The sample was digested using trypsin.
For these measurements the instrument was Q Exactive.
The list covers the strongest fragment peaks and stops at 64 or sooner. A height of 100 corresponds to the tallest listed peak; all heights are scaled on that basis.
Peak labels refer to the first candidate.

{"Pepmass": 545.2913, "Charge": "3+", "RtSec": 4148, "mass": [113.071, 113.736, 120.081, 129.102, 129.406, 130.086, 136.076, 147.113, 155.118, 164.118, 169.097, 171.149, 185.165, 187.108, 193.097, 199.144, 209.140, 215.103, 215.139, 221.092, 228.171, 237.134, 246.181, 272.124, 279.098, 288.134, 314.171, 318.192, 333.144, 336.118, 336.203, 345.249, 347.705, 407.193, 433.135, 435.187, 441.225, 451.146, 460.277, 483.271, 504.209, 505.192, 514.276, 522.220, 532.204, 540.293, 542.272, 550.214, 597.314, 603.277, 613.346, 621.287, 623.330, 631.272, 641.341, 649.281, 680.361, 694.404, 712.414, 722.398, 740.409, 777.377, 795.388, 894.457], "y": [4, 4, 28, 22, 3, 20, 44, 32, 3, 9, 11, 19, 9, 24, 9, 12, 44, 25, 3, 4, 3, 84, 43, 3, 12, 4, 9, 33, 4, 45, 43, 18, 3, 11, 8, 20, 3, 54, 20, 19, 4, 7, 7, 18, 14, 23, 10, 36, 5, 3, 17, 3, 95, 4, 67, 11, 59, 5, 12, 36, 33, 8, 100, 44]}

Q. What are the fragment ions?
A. 237.134 [b2], 680.361 [y6], 336.118 [int. GYD], 136.076 [Y immonium], 209.140 [a2], 246.181 [y2], 336.203 [b3], 318.192 [b3-H2O], 147.113 [y1], 120.081 [F immonium], 215.103 [int. DV], 187.108 [int. SV], 540.293 [b5], 129.102 [y1-H2O], 460.277 [y4], 435.187 [int. GYDV], 130.086 [y1-NH3], 483.271 [b4], 171.149 [int. VV-CO], 345.249 [y3], 199.144 [int. VV], 279.098 [int. YD], 169.097 [int. SV-H2O], 193.097 [int. GY-CO], 314.171 [int. DVV], 221.092 [int. GY], 228.171 [y2-H2O]

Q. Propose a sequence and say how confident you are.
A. HVVFGSVVEGYDVVK
Probability correct: 99%

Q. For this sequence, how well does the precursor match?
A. Error in ppm: +0.6 (calculated m/z 545.2910).

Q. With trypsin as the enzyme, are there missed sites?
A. It has none.